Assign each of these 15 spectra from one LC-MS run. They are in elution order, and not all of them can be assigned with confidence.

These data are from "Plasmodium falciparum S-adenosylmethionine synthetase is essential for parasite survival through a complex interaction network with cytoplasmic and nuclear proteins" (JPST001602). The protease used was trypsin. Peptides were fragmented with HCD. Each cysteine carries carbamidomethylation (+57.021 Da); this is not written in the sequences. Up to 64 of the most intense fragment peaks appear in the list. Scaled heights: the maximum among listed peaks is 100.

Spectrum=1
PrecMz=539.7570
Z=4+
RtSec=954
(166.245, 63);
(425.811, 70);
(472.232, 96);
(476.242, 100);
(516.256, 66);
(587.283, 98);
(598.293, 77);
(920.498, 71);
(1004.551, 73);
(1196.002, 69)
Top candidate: KNDTQFNNYAQDKDVNNK, weak, 60%
Marked peaks: 472.232 y8-NH3(2+), 516.256 y9(2+), 587.283 b5

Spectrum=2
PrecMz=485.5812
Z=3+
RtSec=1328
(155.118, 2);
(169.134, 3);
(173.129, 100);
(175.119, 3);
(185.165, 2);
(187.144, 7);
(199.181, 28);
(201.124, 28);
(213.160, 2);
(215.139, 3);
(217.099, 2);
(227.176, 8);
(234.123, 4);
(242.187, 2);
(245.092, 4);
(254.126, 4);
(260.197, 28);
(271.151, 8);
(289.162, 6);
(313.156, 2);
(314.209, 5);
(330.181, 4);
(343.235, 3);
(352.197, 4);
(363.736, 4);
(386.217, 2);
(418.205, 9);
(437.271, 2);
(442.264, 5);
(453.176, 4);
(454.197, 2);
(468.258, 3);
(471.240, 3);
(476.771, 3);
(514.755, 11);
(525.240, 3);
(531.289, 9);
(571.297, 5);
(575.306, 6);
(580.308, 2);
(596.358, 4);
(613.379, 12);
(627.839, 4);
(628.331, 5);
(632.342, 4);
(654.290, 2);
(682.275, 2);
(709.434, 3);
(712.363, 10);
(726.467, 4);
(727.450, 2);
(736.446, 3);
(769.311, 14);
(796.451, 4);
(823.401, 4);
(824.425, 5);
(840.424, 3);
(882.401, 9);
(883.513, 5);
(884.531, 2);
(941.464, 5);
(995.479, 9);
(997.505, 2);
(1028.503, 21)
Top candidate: TIHIDQDTLENR, strong, 90%
Residues whose order the peaks leave open: T1-I2, I4-D5, Q6-D7
Marked peaks: 175.119 y1, 187.144 a2, 215.139 b2, 271.151 y2-H2O, 289.162 y2, 352.197 b3, 418.205 y3, 531.289 y4, 580.308 b5, 632.342 y5, 823.401 b7

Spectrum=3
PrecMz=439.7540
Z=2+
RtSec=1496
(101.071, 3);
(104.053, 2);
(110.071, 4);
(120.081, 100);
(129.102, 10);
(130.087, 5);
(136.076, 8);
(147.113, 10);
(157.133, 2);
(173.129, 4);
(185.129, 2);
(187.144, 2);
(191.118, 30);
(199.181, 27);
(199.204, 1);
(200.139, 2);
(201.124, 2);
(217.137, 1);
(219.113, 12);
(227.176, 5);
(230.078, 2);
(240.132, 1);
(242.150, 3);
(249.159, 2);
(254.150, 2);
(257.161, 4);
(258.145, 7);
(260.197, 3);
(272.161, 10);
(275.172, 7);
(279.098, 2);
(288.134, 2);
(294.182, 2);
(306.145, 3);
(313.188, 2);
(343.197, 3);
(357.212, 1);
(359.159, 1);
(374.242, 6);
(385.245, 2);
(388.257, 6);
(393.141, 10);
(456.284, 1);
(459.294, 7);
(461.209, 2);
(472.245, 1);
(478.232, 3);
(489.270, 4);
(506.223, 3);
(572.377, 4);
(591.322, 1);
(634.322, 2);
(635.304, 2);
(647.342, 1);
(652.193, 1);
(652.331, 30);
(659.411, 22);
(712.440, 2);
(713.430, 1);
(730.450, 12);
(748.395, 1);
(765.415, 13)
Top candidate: LLYDNLK, very strong, 98%
Residues whose order the peaks leave open: none
Marked peaks: 129.102 y1-H2O, 130.087 y1-NH3, 136.076 imm(Y), 147.113 y1, 199.181 a2, 227.176 b2, 260.197 y2, 357.212 y3-NH3, 374.242 y3, 393.141 int. YDN, 472.245 y4-NH3, 489.270 y4, 506.223 int. LYDN, 634.322 y5-H2O, 635.304 y5-NH3, 652.331 y5, 748.395 y6-NH3, 765.415 y6
Another precursor seems to contribute: FASLALQK, charge 2, m/z 439.26; its peaks: 219.113 b2, 275.172 y2, 306.145 b3, 388.257 y3, 459.294 y4, 572.377 y5, 659.411 y6, 730.450 y7

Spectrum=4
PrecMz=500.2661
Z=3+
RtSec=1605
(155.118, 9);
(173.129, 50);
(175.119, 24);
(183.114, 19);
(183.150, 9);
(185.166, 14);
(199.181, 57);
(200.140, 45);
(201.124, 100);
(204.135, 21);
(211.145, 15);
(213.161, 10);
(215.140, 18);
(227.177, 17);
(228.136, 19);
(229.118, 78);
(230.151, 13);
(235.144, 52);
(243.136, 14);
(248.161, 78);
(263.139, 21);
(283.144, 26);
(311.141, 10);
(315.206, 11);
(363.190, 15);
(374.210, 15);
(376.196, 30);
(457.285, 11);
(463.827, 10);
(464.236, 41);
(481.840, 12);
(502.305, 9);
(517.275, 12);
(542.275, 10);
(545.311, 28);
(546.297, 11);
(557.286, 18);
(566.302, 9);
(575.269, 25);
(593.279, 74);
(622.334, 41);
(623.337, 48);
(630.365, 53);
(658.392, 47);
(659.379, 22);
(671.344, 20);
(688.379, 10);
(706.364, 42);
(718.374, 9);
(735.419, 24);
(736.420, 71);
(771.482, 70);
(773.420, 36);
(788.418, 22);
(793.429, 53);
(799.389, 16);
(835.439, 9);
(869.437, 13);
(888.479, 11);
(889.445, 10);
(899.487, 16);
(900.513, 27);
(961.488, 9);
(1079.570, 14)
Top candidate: SGFKPLYIETDTK, very strong, 99%
Residues whose order the peaks leave open: S1-K4, T12-K13
Marked peaks: 230.151 y2-H2O, 248.161 y2, 363.190 y3, 374.210 int. PLY, 464.236 y4, 502.305 int. KPLY, 517.275 b5, 575.269 y5-H2O, 593.279 y5, 630.365 b6, 706.364 y6, 793.429 b7, 869.437 y7, 1079.570 y9

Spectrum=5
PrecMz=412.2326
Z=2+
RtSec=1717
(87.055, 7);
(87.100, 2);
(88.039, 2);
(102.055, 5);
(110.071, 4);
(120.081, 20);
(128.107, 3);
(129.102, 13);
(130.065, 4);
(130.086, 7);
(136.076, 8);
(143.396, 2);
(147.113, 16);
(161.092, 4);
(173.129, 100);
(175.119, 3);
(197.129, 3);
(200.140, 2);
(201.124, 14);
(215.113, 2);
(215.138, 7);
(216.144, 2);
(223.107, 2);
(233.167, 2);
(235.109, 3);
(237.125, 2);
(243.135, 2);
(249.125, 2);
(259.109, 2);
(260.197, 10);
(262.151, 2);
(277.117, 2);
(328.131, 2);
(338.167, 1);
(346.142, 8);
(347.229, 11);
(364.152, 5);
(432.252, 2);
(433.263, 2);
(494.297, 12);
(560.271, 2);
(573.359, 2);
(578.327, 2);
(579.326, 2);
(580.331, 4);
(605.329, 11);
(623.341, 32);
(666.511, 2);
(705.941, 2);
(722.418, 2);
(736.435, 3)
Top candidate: SLEFSLK, very strong, 99%
Residues whose order the peaks leave open: S1-L2
Marked peaks: 102.055 imm(E), 120.081 imm(F), 129.102 y1-H2O, 130.086 y1-NH3, 147.113 y1, 173.129 a2, 201.124 b2, 215.138 int. LE-CO, 235.109 int. FS, 243.135 int. LE, 249.125 int. EF-CO, 259.109 int. EF-H2O, 260.197 y2, 277.117 int. EF, 346.142 int. EFS-H2O, 347.229 y3, 364.152 int. EFS, 494.297 y4, 605.329 y5-H2O, 623.341 y5

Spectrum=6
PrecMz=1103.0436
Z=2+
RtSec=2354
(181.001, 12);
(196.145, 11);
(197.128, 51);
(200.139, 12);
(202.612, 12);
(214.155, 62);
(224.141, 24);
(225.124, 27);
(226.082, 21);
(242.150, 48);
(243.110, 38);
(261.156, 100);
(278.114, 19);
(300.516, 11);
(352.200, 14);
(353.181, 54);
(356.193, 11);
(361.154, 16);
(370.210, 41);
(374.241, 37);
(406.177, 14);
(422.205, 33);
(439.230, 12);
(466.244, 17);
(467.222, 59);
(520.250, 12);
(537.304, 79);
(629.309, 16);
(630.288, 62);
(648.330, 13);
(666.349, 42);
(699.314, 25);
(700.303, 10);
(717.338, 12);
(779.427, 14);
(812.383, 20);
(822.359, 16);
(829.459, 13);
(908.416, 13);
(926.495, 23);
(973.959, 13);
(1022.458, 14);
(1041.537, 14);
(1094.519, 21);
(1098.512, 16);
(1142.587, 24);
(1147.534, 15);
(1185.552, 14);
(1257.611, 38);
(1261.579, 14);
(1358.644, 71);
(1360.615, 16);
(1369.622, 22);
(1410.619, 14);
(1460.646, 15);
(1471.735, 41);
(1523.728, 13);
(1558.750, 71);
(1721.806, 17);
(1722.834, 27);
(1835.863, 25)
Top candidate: QLQNYSLTDTDFLEYINK, very strong, 99%
Residues whose order the peaks leave open: Q1-L2, N17-K18
Marked peaks: 214.155 a2, 224.141 b2-H2O, 225.124 b2-NH3, 242.150 b2, 243.110 int. QN, 261.156 y2, 278.114 int. NY, 352.200 b3-H2O, 353.181 b3-NH3, 356.193 int. LQN, 370.210 b3, 374.241 y3, 466.244 b4-H2O, 467.222 b4-NH3, 537.304 y4, 629.309 y10(2+), 630.288 b5-NH3, 648.330 y5-H2O, 666.349 y5, 779.427 y6, 926.495 y7, 973.959 y16-NH3(2+), 1041.537 y8, 1094.519 precursor-NH3(2+), 1142.587 y9, 1147.534 b10-NH3, 1257.611 y10, 1261.579 b11-H2O, 1358.644 y11, 1471.735 y12, 1558.750 y13, 1721.806 y14, 1835.863 y15

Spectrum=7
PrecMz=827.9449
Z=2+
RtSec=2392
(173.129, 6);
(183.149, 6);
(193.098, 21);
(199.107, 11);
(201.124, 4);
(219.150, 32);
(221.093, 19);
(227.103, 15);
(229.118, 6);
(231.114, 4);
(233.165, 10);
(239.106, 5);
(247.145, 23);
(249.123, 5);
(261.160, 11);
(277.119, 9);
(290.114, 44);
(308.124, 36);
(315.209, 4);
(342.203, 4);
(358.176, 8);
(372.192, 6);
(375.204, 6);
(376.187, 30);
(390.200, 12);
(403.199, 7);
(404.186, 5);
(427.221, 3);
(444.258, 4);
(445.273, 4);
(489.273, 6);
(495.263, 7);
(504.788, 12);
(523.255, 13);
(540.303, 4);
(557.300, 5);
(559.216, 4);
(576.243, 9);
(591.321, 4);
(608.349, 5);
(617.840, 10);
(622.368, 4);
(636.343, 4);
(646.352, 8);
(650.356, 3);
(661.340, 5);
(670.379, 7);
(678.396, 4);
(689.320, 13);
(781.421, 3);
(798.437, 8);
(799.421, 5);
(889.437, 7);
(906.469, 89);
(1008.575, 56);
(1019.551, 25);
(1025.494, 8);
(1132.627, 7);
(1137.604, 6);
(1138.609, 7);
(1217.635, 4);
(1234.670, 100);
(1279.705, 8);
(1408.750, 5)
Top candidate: FVEFLLPYSNNIAK, very strong, 99%
Residues whose order the peaks leave open: F1-V2, P7-Y8, S9-N10, N11-K14
Marked peaks: 201.124 y2-NH3, 219.150 a2, 247.145 b2, 358.176 b3-H2O, 372.192 int. EFL-H2O, 376.187 b3, 390.200 int. EFL, 445.273 y4, 489.273 int. VEFL, 495.263 a4, 523.255 b4, 576.243 int. PYSNN, 608.349 a5, 636.343 b5, 646.352 y6, 889.437 y8-NH3, 906.469 y8, 1019.551 y9, 1132.627 y10, 1279.705 y11, 1408.750 y12

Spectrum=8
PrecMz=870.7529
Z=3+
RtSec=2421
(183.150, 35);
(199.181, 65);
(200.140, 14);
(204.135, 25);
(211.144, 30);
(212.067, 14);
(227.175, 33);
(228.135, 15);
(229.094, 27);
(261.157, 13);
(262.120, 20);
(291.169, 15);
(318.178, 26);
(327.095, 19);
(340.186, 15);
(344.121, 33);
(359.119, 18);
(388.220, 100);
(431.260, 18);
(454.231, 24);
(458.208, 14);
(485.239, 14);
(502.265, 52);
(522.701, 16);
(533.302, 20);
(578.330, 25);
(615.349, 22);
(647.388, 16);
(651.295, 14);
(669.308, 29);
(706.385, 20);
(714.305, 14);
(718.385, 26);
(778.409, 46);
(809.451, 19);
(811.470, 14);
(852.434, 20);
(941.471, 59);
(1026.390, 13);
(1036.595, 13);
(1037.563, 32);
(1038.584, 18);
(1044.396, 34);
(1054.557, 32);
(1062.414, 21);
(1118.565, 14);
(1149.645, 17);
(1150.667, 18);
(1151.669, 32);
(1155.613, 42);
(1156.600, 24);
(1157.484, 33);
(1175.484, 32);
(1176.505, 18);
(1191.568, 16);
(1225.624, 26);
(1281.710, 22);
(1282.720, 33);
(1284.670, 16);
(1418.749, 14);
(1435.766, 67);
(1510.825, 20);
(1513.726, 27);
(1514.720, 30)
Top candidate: YGHNQNCTSIPLENLYQFLGNK, strong, 90%
Residues whose order the peaks leave open: Y1-N6, C7-S9, P11-L12, E13-Y16, N21-K22
Marked peaks: 261.157 y2, 318.178 y3, 340.186 int. PLE, 431.260 y4, 454.231 int. PLEN, 522.701 b9-H2O(2+), 578.330 y5, 706.385 y6, 714.305 b6, 718.385 y12(2+), 809.451 y14-H2O(2+), 852.434 y7-NH3, 1044.396 b9-H2O, 1062.414 b9, 1157.484 b10-H2O, 1175.484 b10, 1225.624 y10, 1418.749 y12-NH3, 1435.766 y12
Another precursor seems to contribute: LLDNETLYYLNPSGK, charge 2, m/z 870.45; its peaks: 204.135 y2, 227.175 b2, 291.169 y3, 388.220 y4, 502.265 y5, 615.349 y6, 778.409 y7, 941.471 y8, 1054.557 y9, 1155.613 y10, 1513.726 y13

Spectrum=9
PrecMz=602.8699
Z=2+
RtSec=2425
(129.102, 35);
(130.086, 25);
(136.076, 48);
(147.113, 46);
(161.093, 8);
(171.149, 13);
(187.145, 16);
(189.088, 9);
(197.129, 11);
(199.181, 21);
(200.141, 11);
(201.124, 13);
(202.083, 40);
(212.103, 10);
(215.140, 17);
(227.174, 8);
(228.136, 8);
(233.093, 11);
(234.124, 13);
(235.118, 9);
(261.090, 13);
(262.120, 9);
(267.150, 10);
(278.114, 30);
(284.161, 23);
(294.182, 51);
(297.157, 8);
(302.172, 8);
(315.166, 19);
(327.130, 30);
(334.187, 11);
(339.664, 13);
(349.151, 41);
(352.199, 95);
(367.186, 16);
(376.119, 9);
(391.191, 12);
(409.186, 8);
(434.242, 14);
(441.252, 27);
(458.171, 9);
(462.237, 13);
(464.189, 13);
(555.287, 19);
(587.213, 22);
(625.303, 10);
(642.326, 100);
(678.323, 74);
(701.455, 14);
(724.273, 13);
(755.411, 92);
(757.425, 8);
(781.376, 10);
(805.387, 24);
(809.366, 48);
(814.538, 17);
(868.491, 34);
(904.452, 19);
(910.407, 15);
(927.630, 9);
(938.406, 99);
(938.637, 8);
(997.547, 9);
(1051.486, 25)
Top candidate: YNILNITLLK, strong, 90%
Residues whose order the peaks leave open: Y1-N2, N5-L9
Marked peaks: 129.102 y1-H2O, 130.086 y1-NH3, 136.076 imm(Y), 147.113 y1, 261.090 b2-NH3, 278.114 b2, 391.191 b3, 701.455 y6, 814.538 y7, 927.630 y8
Another precursor seems to contribute: TLHPNDMEILSNFFK, charge 3, m/z 602.64; its peaks: 215.140 b2, 294.182 y2, 352.199 b3, 441.252 y3, 642.326 y5, 678.323 b6, 755.411 y6, 809.366 b7, 868.491 y7, 938.406 b8, 1051.486 b9

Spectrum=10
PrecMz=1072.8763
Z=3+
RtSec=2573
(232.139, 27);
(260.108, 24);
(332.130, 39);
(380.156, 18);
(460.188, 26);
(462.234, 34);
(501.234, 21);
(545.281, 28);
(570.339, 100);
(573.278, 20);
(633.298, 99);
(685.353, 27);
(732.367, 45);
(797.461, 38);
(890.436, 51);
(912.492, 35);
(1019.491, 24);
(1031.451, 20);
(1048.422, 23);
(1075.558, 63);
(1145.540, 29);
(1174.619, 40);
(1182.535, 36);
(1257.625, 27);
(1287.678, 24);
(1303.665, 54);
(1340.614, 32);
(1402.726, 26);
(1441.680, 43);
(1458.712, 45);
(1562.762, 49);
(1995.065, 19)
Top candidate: SDCIVTAHFLLSNPVCVEVYDNLPQLGR, strong, 90%
Residues whose order the peaks leave open: S1-F9, S12-N13, P14-V15, N22-L23, P24-L26, G27-R28
Marked peaks: 232.139 y2, 260.108 int. VC, 570.339 y5, 797.461 y7, 912.492 y8, 1031.451 b9, 1075.558 y9, 1174.619 y10, 1257.625 b11, 1303.665 y11, 1402.726 y12, 1441.680 b13-NH3, 1458.712 b13, 1562.762 y13

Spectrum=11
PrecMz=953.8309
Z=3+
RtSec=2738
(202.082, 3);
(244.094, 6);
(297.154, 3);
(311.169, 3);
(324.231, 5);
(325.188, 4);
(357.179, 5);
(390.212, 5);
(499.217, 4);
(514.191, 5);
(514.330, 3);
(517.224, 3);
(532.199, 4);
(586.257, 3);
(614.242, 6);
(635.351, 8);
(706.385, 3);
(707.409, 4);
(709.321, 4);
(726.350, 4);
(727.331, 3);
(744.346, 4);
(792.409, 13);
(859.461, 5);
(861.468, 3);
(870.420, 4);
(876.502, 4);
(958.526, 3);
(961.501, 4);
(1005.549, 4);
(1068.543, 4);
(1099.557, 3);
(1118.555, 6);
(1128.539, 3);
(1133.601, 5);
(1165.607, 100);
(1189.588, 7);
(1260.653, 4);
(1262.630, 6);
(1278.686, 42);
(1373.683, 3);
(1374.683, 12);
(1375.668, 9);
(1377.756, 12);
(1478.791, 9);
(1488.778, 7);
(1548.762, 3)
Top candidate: ENILQSYILSNPINAACVNELLTNR, strong, 90%
Residues whose order the peaks leave open: E1-N2, L4-I8, L9-I13, N19-L22, T23-R25
Marked peaks: 244.094 b2, 357.179 b3, 390.212 y3, 859.461 y7, 958.526 y8, 961.501 b8, 1118.555 y9, 1189.588 y10, 1260.653 y11, 1374.683 y12
Another precursor seems to contribute: NSNNTVLPYLPMLFER, charge 2, m/z 954.49; its peaks: 202.082 b2, 792.409 y6, 1165.607 y9, 1278.686 y10, 1377.756 y11

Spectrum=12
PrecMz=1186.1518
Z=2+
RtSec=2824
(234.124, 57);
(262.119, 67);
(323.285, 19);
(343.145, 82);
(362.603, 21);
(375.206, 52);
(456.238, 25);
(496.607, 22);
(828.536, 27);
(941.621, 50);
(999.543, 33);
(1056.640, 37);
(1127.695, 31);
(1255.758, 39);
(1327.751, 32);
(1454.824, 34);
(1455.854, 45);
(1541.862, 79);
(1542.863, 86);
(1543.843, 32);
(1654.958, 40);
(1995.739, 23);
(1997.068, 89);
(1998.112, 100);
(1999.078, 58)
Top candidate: NFIPNMISGAAQADIGVLIISAR, strong, 90%
Residues whose order the peaks leave open: N1-F2, P4-M6, G9-A11, G16-R23
Marked peaks: 234.124 a2, 262.119 b2, 343.145 int. PNM, 375.206 b3, 828.536 y8, 941.621 y9, 1056.640 y10, 1127.695 y11, 1255.758 y12, 1454.824 y15, 1541.862 y16, 1542.863 y16 M+1, 1654.958 y17, 1997.068 y20

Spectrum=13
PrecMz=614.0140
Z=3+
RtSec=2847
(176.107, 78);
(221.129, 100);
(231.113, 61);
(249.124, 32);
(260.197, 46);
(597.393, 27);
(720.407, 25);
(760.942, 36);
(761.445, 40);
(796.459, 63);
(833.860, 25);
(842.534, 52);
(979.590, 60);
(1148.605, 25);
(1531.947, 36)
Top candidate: FTAGLEELHGVLEAILK, strong, 90%
Residues whose order the peaks leave open: F1-T2, G4-L8, G10-I15, L16-K17
Marked peaks: 221.129 a2, 231.113 b2-H2O, 249.124 b2, 260.197 y2, 760.942 y14(2+), 761.445 y14(2+) M+1, 796.459 y15(2+), 842.534 y8, 979.590 y9

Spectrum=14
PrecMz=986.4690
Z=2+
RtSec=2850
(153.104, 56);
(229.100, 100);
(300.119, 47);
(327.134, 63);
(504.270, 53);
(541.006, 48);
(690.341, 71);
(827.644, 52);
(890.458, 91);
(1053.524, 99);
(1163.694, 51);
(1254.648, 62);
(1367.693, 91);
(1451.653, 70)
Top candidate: NDPMFNSIYSLWEDLK, strong, 90%
Residues whose order the peaks leave open: N1-P3, M4-F5, N6-I8, S10-L11, E13-K16
Marked peaks: 229.100 int. PM, 327.134 b3, 504.270 y4, 690.341 y5, 890.458 y7, 1053.524 y8, 1367.693 y11, 1451.653 b12-NH3

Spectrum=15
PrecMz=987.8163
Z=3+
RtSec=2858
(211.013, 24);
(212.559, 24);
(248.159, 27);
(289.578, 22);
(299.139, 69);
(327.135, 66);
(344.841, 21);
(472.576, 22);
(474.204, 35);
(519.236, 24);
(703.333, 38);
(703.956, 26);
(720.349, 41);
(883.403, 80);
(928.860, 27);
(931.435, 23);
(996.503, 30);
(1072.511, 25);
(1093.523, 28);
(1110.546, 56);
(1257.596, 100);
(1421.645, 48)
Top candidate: YYFVGNNLTYADLAVFNLYDDIETK, strong, 90%
Residues whose order the peaks leave open: V4-T9, Y10-D12, L13-V15, D20-E23, T24-K25
Marked peaks: 248.159 y2, 299.139 a2, 327.135 b2, 474.204 b3, 720.349 y6, 883.403 y7, 996.503 y8, 1072.511 b9, 1093.523 y9-NH3, 1110.546 y9, 1257.596 y10, 1421.645 b12